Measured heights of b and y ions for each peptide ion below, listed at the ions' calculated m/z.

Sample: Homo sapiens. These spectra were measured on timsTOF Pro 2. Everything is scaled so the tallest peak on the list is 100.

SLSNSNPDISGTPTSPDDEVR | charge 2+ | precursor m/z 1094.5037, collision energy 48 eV
489.230 [40.16] "b5" | 518.257 [45.67] "y4" |
603.273 [70.08] "b6" | 730.337 [40.94] "y6" |
918.416 [45.67] "y8" | 928.437 [100.00] "b9" |
1015.469 [71.65] "y9" | 1116.517 [59.06] "y10" |
1173.538 [66.14] "y11" | 1260.570 [65.35] "y12"

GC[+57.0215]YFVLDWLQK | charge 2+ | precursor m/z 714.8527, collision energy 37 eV
218.059 [23.38] "b2" | 275.171 [51.07] "y2" |
381.123 [47.19] "b3" | 388.255 [80.52] "y3" |
528.191 [96.09] "b4" | 574.335 [57.57] "y4" |
627.260 [50.20] "b5" | 689.362 [65.82] "y5" |
802.446 [70.12] "y6" | 901.514 [83.98] "y7" |
1048.583 [100.00] "y8" | 1211.646 [41.14] "y9"

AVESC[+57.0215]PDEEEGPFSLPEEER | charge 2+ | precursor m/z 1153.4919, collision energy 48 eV
300.155 [41.72] "b3" | 304.162 [40.50] "y2" |
387.187 [15.03] "b4" | 547.218 [52.15] "b5" |
562.247 [43.55] "y4" | 644.271 [6.75] "b6" |
659.299 [100.00] "y5" | 759.298 [19.63] "b7" |
772.384 [15.33] "y6" | 859.416 [27.61] "y7" |
888.340 [14.11] "b8" | 1017.383 [25.76] "b9" |
1103.537 [22.71] "y9" | 1146.426 [30.05] "b10" |
1160.558 [22.08] "y10" | 1203.447 [12.57] "b11" |
1289.601 [33.13] "y11" | 1418.643 [26.39] "y12" |
1447.568 [45.09] "b13"

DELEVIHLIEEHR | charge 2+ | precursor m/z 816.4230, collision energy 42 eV
245.077 [65.19] "b2" | 312.178 [59.13] "y2" |
358.161 [100.00] "b3" | 441.220 [24.87] "y3" |
487.203 [51.95] "b4" | 570.263 [22.66] "y4" |
586.272 [42.53] "b5" | 683.347 [60.21] "y5" |
796.431 [48.07] "y6" | 836.415 [5.52] "b7" |
933.490 [41.43] "y7" | 949.499 [28.74] "b8" |
1046.574 [50.29] "y8" | 1062.583 [63.53] "b9" |
1145.643 [30.93] "y9" | 1274.685 [13.26] "y10"